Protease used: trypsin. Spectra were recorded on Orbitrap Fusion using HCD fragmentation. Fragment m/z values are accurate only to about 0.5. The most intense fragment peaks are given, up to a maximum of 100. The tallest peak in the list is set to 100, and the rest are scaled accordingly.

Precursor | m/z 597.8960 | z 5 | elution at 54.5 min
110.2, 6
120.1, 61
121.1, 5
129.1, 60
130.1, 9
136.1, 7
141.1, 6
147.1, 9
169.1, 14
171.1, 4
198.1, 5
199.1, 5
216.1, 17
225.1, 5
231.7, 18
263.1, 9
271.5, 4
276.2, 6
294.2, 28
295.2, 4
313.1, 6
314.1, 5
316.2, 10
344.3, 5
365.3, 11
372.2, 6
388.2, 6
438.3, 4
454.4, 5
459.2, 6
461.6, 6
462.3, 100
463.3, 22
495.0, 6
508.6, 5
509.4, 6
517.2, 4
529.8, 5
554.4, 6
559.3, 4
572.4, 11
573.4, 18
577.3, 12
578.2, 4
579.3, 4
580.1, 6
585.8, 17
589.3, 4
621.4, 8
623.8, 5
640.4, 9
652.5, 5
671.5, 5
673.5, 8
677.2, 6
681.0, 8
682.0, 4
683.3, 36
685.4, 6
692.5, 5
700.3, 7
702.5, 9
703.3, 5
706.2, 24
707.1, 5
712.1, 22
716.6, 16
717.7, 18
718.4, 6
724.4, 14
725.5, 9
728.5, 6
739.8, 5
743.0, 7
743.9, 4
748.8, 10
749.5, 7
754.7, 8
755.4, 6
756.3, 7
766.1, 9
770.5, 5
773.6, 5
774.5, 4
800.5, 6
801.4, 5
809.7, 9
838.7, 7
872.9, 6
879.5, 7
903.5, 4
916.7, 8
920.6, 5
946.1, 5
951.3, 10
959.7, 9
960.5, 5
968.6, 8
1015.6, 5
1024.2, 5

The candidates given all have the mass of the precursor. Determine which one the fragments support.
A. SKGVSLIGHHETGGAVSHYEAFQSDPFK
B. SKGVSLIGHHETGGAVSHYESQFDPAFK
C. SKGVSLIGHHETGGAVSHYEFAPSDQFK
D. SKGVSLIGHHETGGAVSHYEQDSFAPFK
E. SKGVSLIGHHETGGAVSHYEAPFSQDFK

B = SKGVSLIGHHETGGAVSHYESQFDPAFK. Matched fragment ions of the b and y series: 28 for A, 33 for B, 28 for C, 29 for D and 28 for E.

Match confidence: 0.99
Identified fragments:
y1+: 147.1
y2+: 294.2
y3+: 365.3
y4+: 462.3
y4++: 231.7
y5+: 577.3
y6+: 724.4
b2+: 216.1
b4+: 372.2
b5+: 459.2
b6+: 572.4
b9+: 879.5
b11++: 573.4
b14++: 681.0
b15++: 716.6
b16++: 766.1
b17++: 809.7
b18+++: 585.8
b19++: 959.7
b20+++: 683.3
b21+++: 712.1
y1-H2O+: 129.1
y2-H2O+: 276.2
y5-H2O+: 559.3
b2-H2O+: 198.1
b2-NH3+: 199.1
b6-H2O+: 554.4
y20+++ or b22-H2O+++: 748.8
immonium F: 120.1
immonium Y: 136.1
y4+ isotope: 463.3
y5+ isotope: 578.2